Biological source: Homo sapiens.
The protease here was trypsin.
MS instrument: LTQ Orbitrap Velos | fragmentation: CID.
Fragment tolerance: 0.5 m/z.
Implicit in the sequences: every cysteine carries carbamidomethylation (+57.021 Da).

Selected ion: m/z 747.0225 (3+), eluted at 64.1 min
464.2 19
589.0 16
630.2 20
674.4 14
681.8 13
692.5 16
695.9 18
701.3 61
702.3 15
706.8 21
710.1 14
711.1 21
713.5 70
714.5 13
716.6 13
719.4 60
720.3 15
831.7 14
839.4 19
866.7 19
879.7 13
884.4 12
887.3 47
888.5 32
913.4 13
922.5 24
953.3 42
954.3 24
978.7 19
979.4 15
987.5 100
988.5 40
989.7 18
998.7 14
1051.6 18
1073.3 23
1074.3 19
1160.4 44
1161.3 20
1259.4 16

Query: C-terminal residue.
K, lysine.

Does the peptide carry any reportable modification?
No, there is none to report.

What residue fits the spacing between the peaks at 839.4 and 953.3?
Measured gap 113.9 versus residue mass 114.0: a match to asparagine (N).

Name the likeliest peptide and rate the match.
* HKLEYNYNSHNVYIMADK (probable, 90%)

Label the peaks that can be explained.
464.2 y4, 839.4 y7, 953.3 y8, 589.0 y10 2+, 866.7 y14 2+, 987.5 y16 2+, 1051.6 y17 2+, 831.7 b13 2+, 701.3 b11 2+ or y17 3+, 954.3 y8 M+1

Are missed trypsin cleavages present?
The sequence shows 1: after K2.

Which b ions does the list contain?
b13.

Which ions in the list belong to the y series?
y4, y7, y8, y10, y14, y16 and y17.

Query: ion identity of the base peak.
The peak at m/z 987.5 comes from y16 2+, that is, the last 16 residues (LEYNYNSHNVYIMADK), charge 2+.